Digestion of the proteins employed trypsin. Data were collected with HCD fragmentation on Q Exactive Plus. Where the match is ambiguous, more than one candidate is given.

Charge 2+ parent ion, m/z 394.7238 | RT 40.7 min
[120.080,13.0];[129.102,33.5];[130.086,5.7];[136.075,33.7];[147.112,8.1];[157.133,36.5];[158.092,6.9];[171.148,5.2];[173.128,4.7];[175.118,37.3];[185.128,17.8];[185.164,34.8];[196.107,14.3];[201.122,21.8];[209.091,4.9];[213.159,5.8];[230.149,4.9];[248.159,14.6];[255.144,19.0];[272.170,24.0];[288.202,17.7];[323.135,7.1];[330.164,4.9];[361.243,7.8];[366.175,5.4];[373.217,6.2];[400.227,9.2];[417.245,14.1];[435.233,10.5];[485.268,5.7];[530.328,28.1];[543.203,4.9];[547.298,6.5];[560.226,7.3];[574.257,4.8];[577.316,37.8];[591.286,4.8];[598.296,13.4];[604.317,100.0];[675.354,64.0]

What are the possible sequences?
LAGFQPR
How sure: firm, 99%

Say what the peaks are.
120.080 (imm F), 157.133 (a2), 158.092 (y1-NH3), 175.118 (y1), 185.128 (b2), 255.144 (y2-NH3), 272.170 (y2), 400.227 (y3), 547.298 (y4), 604.317 (y5), 675.354 (y6)